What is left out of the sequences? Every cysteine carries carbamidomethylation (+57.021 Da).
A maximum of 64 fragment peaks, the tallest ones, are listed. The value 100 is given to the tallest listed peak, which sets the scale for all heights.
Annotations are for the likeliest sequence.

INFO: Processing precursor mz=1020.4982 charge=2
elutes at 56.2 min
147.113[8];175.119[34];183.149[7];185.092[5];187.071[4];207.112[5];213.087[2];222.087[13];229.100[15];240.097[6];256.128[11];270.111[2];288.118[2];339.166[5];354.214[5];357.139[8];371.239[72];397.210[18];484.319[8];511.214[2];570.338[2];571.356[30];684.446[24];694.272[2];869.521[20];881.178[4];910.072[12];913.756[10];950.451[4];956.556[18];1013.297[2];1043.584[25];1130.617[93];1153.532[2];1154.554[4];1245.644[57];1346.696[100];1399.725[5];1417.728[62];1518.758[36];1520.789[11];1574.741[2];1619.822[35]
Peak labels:
ion	m/z
y1	175.119
y3	371.239
y4	484.319
y5	571.356
y6	684.446
y8	869.521
y9	956.556
y10	1043.584
y11	1130.617
y12	1245.644
y13	1346.696
y14	1417.728
y16	1619.822
y3-NH3	354.214
y14-H2O	1399.725
a2	207.112
internal GE	187.071
internal GET	288.118
Possible sequences:
1. FSGETTATDSSSGQLSLPVR 0.99
PTMs: none | Molecular formula: C85H138N24O34 | Bonds covered: 13 of 19 | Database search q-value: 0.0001

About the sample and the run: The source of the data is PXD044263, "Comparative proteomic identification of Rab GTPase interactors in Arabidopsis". Sample origin: Arabidopsis thaliana. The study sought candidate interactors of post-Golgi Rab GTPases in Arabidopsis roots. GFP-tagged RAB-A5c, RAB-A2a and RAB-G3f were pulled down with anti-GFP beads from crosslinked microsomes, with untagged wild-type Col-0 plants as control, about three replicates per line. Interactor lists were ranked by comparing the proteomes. Proteolysis was carried out with trypsin. Spectrometer: Q Exactive.